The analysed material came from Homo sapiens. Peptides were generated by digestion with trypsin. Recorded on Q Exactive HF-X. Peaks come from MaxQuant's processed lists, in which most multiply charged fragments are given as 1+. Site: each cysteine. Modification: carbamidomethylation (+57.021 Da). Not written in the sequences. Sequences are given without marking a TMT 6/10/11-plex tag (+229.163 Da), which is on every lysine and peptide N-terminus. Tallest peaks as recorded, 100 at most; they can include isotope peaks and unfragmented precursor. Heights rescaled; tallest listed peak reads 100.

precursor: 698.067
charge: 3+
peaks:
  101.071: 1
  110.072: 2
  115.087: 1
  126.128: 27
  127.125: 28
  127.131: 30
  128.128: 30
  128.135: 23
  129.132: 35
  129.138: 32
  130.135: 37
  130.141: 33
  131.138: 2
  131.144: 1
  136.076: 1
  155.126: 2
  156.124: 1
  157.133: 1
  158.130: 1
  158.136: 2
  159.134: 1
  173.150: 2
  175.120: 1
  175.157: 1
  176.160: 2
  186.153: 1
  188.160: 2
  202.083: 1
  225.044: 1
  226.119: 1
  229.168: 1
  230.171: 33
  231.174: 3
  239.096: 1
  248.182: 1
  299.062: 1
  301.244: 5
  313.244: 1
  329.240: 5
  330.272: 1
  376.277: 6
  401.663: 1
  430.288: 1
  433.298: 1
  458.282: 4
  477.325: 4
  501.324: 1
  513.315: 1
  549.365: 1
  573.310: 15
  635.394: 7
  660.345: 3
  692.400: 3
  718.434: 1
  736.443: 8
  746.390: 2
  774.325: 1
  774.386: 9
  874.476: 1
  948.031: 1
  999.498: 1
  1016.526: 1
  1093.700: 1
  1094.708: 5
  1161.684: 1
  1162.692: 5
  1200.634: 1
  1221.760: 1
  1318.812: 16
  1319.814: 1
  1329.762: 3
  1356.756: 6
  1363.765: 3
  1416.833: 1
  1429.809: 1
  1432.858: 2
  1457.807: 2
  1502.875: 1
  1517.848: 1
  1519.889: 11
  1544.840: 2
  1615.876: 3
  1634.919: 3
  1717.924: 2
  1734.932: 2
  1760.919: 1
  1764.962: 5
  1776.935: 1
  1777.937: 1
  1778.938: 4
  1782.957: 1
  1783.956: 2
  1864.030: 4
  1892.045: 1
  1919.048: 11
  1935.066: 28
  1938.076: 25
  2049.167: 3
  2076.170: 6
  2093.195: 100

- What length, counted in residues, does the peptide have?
  13 amino acid residues.

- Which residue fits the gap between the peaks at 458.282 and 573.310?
  The residue mass of aspartate (D) is 115.027, which matches the gap of 115.028.

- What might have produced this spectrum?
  {"VEDSNPQKTSATK": "near certain, 99%"}

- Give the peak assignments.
  101.071 is imm. Q | 126.128 is reporter ion | 127.125 is reporter ion | 127.131 is reporter ion | 128.128 is reporter ion | 128.135 is reporter ion | 129.132 is reporter ion | 129.138 is reporter ion | 130.135 is reporter ion | 130.141 is reporter ion | 131.138 is reporter ion | 131.144 is reporter ion | 230.171 is intact tag | 231.174 is intact tag 13C | 301.244 is a1 | 329.240 is b1 | 376.277 is y1 | 430.288 is a2 | 458.282 is b2 | 477.325 is y2 | 573.310 is b3 | 635.394 is y4 | 660.345 is b4 | 692.400 is parent-NH3³⁺ | 718.434 is y5-H2O | 736.443 is y5 | 746.390 is a5 | 774.386 is b5 | 999.498 is b7 | 1093.700 is y6 | 1221.760 is y7 | 1318.812 is y8 | 1319.814 is y8 13C | 1356.756 is b8 | 1429.809 is a9 | 1432.858 is y9 | 1457.807 is b9 | 1502.875 is y10-NH3 | 1519.889 is y10 | 1544.840 is b10 | 1615.876 is b11 | 1634.919 is y11